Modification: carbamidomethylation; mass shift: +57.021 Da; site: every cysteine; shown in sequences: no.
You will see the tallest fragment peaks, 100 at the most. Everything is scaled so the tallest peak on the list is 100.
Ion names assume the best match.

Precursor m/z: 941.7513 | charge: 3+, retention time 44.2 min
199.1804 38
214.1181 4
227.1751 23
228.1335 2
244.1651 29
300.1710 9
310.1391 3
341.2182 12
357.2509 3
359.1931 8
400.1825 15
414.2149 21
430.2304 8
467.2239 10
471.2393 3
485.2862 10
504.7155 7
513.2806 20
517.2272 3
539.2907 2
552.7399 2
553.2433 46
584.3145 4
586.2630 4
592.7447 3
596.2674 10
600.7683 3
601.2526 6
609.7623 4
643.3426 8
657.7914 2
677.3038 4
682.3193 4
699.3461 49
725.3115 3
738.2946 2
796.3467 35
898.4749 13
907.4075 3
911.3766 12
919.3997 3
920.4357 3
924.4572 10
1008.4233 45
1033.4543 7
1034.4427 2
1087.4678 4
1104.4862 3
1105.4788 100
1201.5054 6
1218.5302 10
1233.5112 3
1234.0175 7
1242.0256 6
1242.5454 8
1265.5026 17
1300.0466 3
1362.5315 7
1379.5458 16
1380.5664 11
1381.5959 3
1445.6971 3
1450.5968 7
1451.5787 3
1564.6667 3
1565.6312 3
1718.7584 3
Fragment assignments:
199.1804,a2
227.1751,b2
228.1335,LN internal
310.1391,PPD internal
341.2182,b3
467.2239,y3
504.7155,y8^2+
553.2433,y9^2+
596.2674,y4
677.3038,PVDNHN internal
725.3115,y5
796.3467,y6
911.3766,y7
1008.4233,y8
1087.4678,y9-H2O
1105.4788,y9
1233.5112,y21-NH3^2+
1234.0175,y21-NH3^2+ iso1
1242.0256,y21^2+
1265.5026,y10
1362.5315,y11-NH3
1379.5458,y11
1450.5968,y12
1718.7584,b15
Possible peptides:
1. LLNPVDNHNNQNANCPPDAEEYER 0.99
Mods: only the fixed ones; Calculated mass: 2822.2314 Da; Explained intensity: 57%; Bonds covered: 12 of 23; Source protein: CYRIA/CYRIB Rac1 binding domain-containing protein (DPMN_115329, A0A9D4KLQ9); Measured neutral mass: 2822.232 Da; Order not shown by the fragments: P4-N12, Y22-R24

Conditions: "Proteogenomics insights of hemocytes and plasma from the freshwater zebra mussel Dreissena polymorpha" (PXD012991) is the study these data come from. The biological source of the sample is Dreissena polymorpha. Protein cleavage by trypsin. The mass spectrometer used for acquisition was Q Exactive.